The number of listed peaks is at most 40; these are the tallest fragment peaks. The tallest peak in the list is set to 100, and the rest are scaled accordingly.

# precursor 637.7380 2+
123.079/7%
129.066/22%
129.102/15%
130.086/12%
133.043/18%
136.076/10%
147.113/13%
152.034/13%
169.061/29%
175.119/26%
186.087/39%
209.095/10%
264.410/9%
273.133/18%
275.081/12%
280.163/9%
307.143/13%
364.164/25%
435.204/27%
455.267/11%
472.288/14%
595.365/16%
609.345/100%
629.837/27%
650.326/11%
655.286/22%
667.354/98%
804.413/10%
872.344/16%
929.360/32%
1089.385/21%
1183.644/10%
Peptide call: GQC(+57.02)GGC(+57.02)GYAGC(+57.02)K
Estimated probability: 99%
Also possible: n/a
Calculated monoisotopic mass: 1273.4638 Da | Matched intensity: 43% | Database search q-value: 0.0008 | Residues whose order the peaks leave open: G1-Q2, G5-C6, G7-Y8
Fragment matches:
| m/z | ion |
|---|---|
| 186.087 | b2+ |
| 929.360 | y9+ |
| 169.061 | b2-NH3+ |
| 435.204 | y4+ |
| 364.164 | y3+ |
| 655.286 | y6+ |
| 1089.385 | y10+ |
| 133.043 | imm. C(cam) |
| 872.344 | y8+ |
| 129.102 | y1-H2O+ |
| 307.143 | y2+ |
| 147.113 | y1+ |
| 275.081 | internal C(+57.02)GG |
| 130.086 | y1-NH3+ |
| 136.076 | imm. Y |
Further peaks fit a co-eluting peptide: RALNPDHPVTR, charge 2, m/z 638.35; its peaks: y1+ 175.119, y4+ 472.288, y5+ 609.345, b6+ 667.354, b7+ 804.413

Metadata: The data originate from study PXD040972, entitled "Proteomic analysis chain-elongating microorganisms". Cell pellets lysed by bead beating in TEAB/NaDOC/B-PER, TCA precipitation, reduction, alkylation, trypsin digestion, HLB SPE; nanoLC C18 (EASY-nLC 1200) with Q Exactive Plus Orbitrap, DDA top 10, label-free quantification. Sample details: organism: Clostridium kluyveri-dominated enrichment culture; material: cell pellet; medium: mineral medium. Digestion of the proteins employed trypsin. Fragmentation technique: HCD.